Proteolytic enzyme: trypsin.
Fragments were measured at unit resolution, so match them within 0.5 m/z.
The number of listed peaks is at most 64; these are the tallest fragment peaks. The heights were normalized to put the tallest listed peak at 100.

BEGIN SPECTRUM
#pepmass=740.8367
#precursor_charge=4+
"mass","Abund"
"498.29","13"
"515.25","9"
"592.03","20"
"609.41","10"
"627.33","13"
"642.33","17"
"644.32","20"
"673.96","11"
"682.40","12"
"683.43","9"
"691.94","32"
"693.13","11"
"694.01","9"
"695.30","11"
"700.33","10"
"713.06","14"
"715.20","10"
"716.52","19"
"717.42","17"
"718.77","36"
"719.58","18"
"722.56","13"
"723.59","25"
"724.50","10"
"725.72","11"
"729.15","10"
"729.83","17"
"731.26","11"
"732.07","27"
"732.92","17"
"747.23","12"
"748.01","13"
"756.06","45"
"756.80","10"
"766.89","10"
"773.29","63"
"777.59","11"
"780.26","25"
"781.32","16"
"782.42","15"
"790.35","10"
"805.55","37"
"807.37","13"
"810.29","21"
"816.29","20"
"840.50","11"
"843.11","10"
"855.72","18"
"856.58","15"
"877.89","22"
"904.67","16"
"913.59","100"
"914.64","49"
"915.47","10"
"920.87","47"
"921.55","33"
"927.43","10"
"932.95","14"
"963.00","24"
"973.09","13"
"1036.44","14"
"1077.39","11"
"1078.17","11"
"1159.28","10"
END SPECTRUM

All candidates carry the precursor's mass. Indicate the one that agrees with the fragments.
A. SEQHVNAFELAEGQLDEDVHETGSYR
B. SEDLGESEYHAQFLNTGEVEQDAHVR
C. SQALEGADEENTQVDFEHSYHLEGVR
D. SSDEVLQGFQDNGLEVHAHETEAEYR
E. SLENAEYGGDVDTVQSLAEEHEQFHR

E: SLENAEYGGDVDTVQSLAEEHEQFHR. Matches among the b and y ions: 6 for A, 8 for B, 2 for C, 6 for D and 22 for E.

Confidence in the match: secure, 99%
Fragment matches: 716.52 [y5], 691.94 [y11++], 756.06 [y12++], 805.55 [y13++], 913.59 [y15++], 963.00 [y16++], 718.77 [y19+++], 1159.28 [y20++], 773.29 [y20+++], 920.87 [y24+++], 515.25 [b5], 644.32 [b6], 807.37 [b7], 921.55 [b9], 1036.44 [b10], 498.29 [b5-NH3]